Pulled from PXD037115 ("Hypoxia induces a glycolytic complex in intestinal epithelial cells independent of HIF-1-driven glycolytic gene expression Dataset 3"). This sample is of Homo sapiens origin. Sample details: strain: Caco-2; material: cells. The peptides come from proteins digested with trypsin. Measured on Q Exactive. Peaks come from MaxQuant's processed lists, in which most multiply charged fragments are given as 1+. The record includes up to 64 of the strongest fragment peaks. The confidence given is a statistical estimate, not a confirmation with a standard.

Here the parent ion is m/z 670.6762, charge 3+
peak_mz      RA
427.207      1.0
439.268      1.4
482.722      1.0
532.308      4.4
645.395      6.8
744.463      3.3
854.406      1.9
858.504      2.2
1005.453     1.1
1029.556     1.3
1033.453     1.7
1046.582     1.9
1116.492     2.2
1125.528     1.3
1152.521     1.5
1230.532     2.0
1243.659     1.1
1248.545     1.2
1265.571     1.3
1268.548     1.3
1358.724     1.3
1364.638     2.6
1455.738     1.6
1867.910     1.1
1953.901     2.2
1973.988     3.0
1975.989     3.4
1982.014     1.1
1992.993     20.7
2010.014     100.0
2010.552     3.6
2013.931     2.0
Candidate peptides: {"LQSC[+57.0215]YRGEGTLDLAWLK": 0.60}
Observed mass: 2009.007 Da
Fragment ions: 858.50 -> y7; 1358.72 -> y12; 1152.52 -> b10; 1265.57 -> b11; 1033.45 -> b9-H2O; 1248.55 -> b11-NH3; 2010.01 -> p